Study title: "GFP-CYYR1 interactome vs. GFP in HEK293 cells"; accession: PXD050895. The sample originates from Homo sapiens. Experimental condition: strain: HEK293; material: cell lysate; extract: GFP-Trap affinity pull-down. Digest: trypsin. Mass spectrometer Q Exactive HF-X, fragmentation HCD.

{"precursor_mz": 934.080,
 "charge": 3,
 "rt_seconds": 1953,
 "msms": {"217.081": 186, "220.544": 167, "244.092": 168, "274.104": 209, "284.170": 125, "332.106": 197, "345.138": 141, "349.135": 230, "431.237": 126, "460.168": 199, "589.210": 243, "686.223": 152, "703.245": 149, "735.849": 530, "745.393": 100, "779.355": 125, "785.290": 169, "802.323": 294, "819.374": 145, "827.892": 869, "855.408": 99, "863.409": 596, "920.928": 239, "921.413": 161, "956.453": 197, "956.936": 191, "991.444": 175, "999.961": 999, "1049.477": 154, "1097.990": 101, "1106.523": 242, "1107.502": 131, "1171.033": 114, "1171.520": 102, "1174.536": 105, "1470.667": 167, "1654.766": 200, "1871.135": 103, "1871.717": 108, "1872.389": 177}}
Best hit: TDDQENVSADAPSPAQENGEKGEFHK, 99%
Calculated monoisotopic mass: 2799.2220 Da; Explained intensity: 82%; Protein match: Nuclear prelamin A recognition factor (NARF, Q9UHQ1); Location: 17-42; Measured neutral mass: 2799.218 Da
Fragment assignments: b2 = 217.081, int(DQ) = 244.092, int(SAD) = 274.104, y2 = 284.170, b3 = 332.106, int(SADA) = 345.138, y3 = 431.237, b4 = 460.168, b5 = 589.210, b6-NH3 = 686.223, b6 = 703.245, y13^2+ = 735.849, y6 = 745.393, y14^2+ = 779.355, b7-NH3 = 785.290, b7 = 802.323, y15-NH3^2+ = 819.374, y15^2+ = 827.892, y16^2+ = 863.409, y17^2+ = 920.928, y18^2+ = 956.453, y19-NH3^2+ = 991.444, y19^2+ = 999.961, y20^2+ = 1049.477, y21-NH3^2+ = 1097.990, y21^2+ = 1106.523, y22^2+ = 1171.033, y10 = 1174.536, y15 = 1654.766